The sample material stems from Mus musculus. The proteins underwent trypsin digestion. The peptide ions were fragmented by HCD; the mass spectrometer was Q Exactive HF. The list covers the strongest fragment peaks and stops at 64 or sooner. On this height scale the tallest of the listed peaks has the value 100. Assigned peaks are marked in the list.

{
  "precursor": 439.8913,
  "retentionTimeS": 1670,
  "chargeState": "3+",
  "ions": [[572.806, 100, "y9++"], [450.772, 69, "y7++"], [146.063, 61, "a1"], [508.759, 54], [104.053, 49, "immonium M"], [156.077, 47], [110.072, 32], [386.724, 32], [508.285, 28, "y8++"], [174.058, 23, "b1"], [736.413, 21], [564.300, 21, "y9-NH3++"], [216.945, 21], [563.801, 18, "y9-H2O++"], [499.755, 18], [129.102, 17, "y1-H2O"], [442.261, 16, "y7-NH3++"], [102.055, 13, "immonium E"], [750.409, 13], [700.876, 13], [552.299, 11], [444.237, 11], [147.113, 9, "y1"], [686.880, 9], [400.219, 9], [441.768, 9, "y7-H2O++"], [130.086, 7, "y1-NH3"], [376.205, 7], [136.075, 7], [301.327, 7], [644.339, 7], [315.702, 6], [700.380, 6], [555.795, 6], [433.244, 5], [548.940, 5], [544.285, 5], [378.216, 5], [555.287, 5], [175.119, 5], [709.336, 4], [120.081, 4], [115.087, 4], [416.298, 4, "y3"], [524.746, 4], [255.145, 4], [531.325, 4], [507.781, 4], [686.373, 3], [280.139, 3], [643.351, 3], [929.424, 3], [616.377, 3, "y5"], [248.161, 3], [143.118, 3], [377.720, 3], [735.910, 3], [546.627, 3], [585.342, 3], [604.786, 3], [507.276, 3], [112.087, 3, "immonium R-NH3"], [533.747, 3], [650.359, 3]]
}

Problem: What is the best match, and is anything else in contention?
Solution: (ac)-MEDQREALRK, almost certain, 99%